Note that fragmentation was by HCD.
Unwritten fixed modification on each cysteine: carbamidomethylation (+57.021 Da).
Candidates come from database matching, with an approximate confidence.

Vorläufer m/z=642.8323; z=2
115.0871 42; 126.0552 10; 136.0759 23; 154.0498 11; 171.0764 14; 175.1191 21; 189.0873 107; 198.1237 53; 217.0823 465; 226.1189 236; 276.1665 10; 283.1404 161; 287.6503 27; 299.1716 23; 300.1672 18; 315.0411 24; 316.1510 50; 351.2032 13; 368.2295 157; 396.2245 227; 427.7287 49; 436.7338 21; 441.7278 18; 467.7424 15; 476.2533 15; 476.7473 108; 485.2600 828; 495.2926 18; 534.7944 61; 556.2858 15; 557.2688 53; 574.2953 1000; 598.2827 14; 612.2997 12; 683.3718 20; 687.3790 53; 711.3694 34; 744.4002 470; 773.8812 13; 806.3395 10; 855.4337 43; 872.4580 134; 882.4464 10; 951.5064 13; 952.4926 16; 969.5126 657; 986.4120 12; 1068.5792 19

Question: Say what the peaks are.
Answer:
175.1191  y1 +R
276.1665  y2 +T
574.2953  y5 +PSN
687.3790  y6 +I
744.4002  y7 +G
872.4580  y8 +Q
436.7338  y8++
969.5126  y9 +P
485.2600  y9++
1068.5792  y10 +V
534.7944  y10++
217.0823  b2 +SE
316.1510  b3 +V
598.2827  b6 +PQG
711.3694  b7 +I
556.2858  y5-H2O
557.2688  y5-NH3
855.4337  y8-NH3
427.7287  y8-H2O++
951.5064  y9-H2O
952.4926  y9-NH3
476.2533  y9-H2O++
476.7473  y9-NH3++
189.0873  a2
683.3718  a7
198.1237  int(PQ-CO)
226.1189  int(PQ)
283.1404  int(PQG)
299.1716  int(QGI)
396.2245  int(PQGI)

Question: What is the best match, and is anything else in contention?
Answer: SEVPQGIPSNTR
Est. probability: 99%